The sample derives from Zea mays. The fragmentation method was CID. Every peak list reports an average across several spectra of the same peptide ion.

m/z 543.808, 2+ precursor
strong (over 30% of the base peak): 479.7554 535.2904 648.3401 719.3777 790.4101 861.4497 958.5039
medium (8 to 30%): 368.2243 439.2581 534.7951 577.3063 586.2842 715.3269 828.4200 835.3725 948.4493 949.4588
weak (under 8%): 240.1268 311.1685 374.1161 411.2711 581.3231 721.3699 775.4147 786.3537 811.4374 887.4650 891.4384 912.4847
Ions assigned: 240.1268: int PAA, 311.1685: int PAAA, 368.2243: b4, 411.2711: a5, 439.2581: b5, 479.7554: y10^2+, 534.7951: prec-H2O^2+, 535.2904: prec-NH3^2+, 577.3063: y5, 648.3401: y6, 719.3777: y7, 790.4101: y8, 811.4374: b9, 861.4497: y9, 912.4847: b10, 958.5039: y10
ID: KPAAAAAVMTR (0.99)
PTMs: none
Elemental formula: C46H83N15O13S
Monoisotopic mass: 1085.6015 Da
Residues whose order the peaks leave open: A7-M9